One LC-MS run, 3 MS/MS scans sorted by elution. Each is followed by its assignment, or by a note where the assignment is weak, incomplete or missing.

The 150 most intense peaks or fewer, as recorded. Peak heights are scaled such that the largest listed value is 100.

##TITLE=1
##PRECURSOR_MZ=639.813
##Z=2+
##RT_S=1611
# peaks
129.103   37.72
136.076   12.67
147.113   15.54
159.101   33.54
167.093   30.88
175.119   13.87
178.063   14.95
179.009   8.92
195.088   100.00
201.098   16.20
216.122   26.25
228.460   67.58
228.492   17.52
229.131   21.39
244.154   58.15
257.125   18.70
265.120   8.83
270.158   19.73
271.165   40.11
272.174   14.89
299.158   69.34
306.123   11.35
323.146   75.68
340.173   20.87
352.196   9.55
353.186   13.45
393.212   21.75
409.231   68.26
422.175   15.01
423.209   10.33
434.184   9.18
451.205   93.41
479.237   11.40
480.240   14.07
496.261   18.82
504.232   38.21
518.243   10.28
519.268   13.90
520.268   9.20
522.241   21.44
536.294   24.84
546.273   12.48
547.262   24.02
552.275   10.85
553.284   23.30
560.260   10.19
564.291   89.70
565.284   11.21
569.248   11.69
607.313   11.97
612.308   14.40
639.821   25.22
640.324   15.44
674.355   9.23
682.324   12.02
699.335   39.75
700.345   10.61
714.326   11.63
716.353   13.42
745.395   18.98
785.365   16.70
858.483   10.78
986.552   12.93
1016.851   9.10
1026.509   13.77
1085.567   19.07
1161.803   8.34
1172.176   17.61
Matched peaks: nothing assigned
Proposed peptide: unknown

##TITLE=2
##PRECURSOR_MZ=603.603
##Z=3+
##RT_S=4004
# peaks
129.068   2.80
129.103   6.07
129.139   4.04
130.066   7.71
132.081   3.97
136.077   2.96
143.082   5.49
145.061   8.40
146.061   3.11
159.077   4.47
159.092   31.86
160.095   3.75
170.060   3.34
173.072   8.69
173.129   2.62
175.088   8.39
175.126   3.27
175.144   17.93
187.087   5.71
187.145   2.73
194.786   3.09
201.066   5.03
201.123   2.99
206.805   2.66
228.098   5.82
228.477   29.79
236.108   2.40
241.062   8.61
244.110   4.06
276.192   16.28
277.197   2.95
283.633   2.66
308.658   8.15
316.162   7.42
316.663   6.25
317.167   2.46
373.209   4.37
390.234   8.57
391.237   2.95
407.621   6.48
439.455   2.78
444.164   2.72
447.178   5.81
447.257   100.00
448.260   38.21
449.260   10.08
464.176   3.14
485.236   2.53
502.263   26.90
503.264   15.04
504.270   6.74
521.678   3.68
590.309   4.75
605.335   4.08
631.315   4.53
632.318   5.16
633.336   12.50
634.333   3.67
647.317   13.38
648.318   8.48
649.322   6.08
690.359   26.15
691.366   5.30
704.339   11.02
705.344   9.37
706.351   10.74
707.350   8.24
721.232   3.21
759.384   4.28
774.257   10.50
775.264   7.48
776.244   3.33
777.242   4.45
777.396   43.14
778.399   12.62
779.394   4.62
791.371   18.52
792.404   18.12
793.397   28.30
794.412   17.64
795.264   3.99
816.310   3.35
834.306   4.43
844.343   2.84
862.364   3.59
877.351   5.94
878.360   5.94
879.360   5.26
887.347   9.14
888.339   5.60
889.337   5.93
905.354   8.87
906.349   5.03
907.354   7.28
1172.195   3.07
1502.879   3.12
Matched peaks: nothing assigned
Proposed peptide: not identified

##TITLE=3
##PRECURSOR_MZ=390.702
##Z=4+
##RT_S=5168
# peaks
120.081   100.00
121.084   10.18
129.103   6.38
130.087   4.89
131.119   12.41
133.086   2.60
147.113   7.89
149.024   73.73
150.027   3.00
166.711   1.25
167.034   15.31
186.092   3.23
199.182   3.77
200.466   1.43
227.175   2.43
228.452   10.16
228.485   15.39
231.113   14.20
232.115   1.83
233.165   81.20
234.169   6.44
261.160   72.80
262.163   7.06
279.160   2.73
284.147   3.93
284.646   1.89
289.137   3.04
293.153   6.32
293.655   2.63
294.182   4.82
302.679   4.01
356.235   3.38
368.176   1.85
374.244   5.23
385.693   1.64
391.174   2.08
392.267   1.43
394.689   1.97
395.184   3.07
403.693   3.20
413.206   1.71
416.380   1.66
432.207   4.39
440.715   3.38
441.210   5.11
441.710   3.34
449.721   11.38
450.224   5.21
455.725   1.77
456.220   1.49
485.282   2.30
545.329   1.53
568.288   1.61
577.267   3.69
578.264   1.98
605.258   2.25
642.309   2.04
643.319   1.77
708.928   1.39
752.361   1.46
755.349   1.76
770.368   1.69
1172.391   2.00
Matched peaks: nothing assigned
Proposed peptide: no confident match

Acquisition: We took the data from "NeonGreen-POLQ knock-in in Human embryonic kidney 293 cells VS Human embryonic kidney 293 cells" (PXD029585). Organism: Homo sapiens. Sample details: strain: HEK-293T; material: nuclear extract; extract: mNeonGreen-Trap immunoprecipitation. Proteins were cut into peptides with trypsin. The peptide ions were fragmented by HCD; the mass spectrometer was Orbitrap Exploris 480.